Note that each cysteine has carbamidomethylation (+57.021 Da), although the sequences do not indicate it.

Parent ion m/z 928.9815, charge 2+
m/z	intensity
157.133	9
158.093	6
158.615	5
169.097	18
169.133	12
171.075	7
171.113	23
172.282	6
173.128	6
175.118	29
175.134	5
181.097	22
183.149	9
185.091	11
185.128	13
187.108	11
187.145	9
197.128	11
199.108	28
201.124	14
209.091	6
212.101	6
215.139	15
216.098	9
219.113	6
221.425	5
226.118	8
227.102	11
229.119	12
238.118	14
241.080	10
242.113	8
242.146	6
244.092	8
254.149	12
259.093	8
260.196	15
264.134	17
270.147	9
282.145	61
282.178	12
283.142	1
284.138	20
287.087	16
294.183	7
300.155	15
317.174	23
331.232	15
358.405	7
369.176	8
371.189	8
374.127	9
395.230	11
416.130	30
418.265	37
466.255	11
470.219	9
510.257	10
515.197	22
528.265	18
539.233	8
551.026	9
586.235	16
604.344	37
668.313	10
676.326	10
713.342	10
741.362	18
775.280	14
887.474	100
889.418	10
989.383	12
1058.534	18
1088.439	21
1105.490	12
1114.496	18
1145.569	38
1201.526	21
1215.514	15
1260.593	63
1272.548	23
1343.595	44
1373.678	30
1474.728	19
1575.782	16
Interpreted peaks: y2 260.196 | y3 331.232 | y4 418.265 | y5 604.344 | y7 887.474 | y9 1058.534 | y10 1145.569 | y11 1260.593 | y12 1373.678 | y13 1474.728 | y14 1575.782 | b2 185.128 | b3 282.178 | a2 157.133 | internal-PTT-H2O 282.145 | internal-PTT 300.155 | internal-APTT 371.189 | internal-DSGN 374.127 | internal-PWW 470.219 | internal-PTTLD 528.265
Potential peptides:
1) IAPTTLDSGNPWWSALK (99%)
Formula: C86H129N21O25
Mass error: +0.9 ppm
Bonds covered: 12 of 16
Observed mass: 1855.948 Da

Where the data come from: Recorded for this sample: organism: Cuerna striata; material: spermatostyles (pooled from several males); extract: SDS-PAGE gel slice, in-gel tryptic digest; fraction: gel slice 2. The proteins were cleaved with trypsin. Measured on Orbitrap Fusion Lumos.